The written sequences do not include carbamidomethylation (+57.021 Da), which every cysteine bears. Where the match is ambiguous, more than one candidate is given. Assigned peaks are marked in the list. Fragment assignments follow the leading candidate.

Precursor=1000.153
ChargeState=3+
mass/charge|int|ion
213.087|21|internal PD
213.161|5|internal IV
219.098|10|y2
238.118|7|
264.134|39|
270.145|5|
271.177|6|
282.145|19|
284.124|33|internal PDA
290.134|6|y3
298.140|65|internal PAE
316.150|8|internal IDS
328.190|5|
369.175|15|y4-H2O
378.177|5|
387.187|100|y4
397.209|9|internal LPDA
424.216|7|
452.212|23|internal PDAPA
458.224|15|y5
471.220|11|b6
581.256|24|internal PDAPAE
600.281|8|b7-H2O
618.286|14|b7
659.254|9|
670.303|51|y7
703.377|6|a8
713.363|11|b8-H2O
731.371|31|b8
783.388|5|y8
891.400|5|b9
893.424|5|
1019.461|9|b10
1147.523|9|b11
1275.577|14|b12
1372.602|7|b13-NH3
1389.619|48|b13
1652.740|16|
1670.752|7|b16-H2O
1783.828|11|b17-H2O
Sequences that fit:
#1 AGGLGDFICQQQNPTTIVIDSLPDAPAEA (prob. 99%)
PTMs: only the fixed ones | Chemical formula: C129H204N34O46S | Explained intensity: 82% | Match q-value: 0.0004 | Protein match: Effector protein PevD1 (PevD1, G0Y276) | Stretches of unproven order: A1-D6, P14-S21, P23-D24, E28-A29

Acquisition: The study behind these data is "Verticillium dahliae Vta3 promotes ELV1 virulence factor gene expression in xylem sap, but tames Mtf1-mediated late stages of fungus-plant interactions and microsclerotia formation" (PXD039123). The sample was taken from Verticillium dahliae JR2. The study examines how the transcription factor Vta3 of the tomato wilt fungus Verticillium dahliae controls virulence genes and the regulator Mtf1. For proteomics, GFP-Trap pull-downs from the wild type, a free-GFP strain and a Vta3-GFP strain tested whether Mtf1 co-purifies with Vta3. Conditions of this sample: strain: JR2; material: mycelium; medium: potato dextrose medium; time: 5 days growth; extract: GFP-Trap pull-down eluate. The protease used was trypsin. What were the spectra measured on? Q Exactive HF. Note that fragments of known charge are reported as if singly charged.